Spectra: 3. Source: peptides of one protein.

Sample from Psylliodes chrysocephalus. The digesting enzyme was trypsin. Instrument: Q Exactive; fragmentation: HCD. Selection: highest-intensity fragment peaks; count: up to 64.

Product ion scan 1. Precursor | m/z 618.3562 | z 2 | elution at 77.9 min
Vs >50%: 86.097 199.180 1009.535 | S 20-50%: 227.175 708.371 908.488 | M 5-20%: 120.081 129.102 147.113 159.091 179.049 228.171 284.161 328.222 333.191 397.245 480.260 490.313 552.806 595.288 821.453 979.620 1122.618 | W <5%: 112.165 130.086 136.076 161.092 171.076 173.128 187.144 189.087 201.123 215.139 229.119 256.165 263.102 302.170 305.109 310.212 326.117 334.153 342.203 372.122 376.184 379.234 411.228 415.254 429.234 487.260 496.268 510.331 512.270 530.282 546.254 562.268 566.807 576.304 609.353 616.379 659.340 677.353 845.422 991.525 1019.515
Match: LLTSIIDFWK (prob. 0.99)
Peak annotations: L/I immonium at 86.097, F immonium at 120.081, y1-18 at 129.102, y1-17 at 130.086, y1 at 147.113, W immonium at 159.091, int. TS-28 at 161.092, int. TS-18 at 171.076, int. SI-28 at 173.128, int. LT-28 at 187.144, int. TS at 189.087, a2 at 199.180, int. SI at 201.123, int. LT at 215.139, b2 at 227.175, int. ID at 229.119, int. DF at 263.102, int. LTS-18 at 284.161, int. LTS at 302.170, b3-18 at 310.212, b3 at 328.222, y2 at 333.191, int. FW at 334.153, int. IID at 342.203, int. IDF at 376.184, b4-18 at 397.245, y6^2 at 411.228, b4 at 415.254, int. SIID at 429.234, y3 at 480.260, y8-18^2 at 496.268, b5-18 at 510.331, y9-18^2 at 552.806, int. IDFW at 562.268, y4 at 595.288, prec-18^2 at 609.353, y5 at 708.371, y6 at 821.453, y7 at 908.488, y8-18 at 991.525, y8 at 1009.535, y9 at 1122.618

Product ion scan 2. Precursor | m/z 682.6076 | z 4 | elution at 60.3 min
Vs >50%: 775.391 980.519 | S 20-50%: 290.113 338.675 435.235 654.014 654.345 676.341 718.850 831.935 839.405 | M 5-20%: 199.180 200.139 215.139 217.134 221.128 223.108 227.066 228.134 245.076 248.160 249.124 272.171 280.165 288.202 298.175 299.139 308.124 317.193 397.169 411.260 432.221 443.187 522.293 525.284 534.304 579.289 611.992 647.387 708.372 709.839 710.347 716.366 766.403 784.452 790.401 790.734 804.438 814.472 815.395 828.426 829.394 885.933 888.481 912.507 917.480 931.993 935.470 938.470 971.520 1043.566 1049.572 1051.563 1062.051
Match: LALGSYYPSLIIEEEHQHLVYPR (prob. 0.99)
Peak annotations: y2 at 272.171, int. PSL-18 at 280.165, int. GSY-18 at 290.113, int. PSL at 298.175, int. GSY at 308.124, int. PSLI at 411.260, y3 at 435.235, y8^2 at 525.284, y4 at 534.304, y5 at 647.387, y16^3 at 654.014, y16^3 iso1 at 654.345, y17^3 at 708.372, y11-18^2 at 709.839, y11-17^2 at 710.347, y11^2 at 718.850, y12^2 at 775.391, y6 at 784.452, y13^2 at 831.935, y14^2 at 888.481, y7 at 912.507, y15^2 at 931.993, y16-18^2 at 971.520, y16^2 at 980.519, y8 at 1049.572, y17^2 at 1062.051

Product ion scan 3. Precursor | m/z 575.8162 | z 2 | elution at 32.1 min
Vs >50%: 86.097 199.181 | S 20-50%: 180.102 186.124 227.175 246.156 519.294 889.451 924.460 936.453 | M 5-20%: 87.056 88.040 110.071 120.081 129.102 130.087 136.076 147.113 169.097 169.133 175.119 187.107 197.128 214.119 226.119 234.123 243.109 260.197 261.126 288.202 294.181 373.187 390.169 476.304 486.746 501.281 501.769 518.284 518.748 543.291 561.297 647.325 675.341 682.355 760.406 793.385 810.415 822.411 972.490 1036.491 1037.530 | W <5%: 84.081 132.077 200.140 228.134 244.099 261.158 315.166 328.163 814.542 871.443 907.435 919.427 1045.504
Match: ILNQYPQFK (prob. 0.99)
Peak annotations: K-17 immonium at 84.081, L/I immonium at 86.097, N immonium at 87.056, F immonium at 120.081, y1-18 at 129.102, y1-17 at 130.087, Y immonium at 136.076, y1 at 147.113, a2 at 199.181, int. LN-28 at 200.140, int. PQ at 226.119, b2 at 227.175, int. LN at 228.134, int. NQ at 243.109, int. YP at 261.126, y2 at 294.181, int. PQF at 373.187, y4-18 at 501.281, y4 at 519.294, y5 at 682.355, y6-17 at 793.385, y6 at 810.415, y7-17 at 907.435, y7 at 924.460

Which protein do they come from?
Epoxide hydrolase (PSYICH_LOCUS5560, A0A9P0GB51).

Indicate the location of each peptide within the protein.
LLTSIIDFWK (94-103), ILNQYPQFK (114-122), LALGSYYPSLIIEEEHQHLVYPR (263-285).

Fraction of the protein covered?
In residues: 42 of 463, or 9%.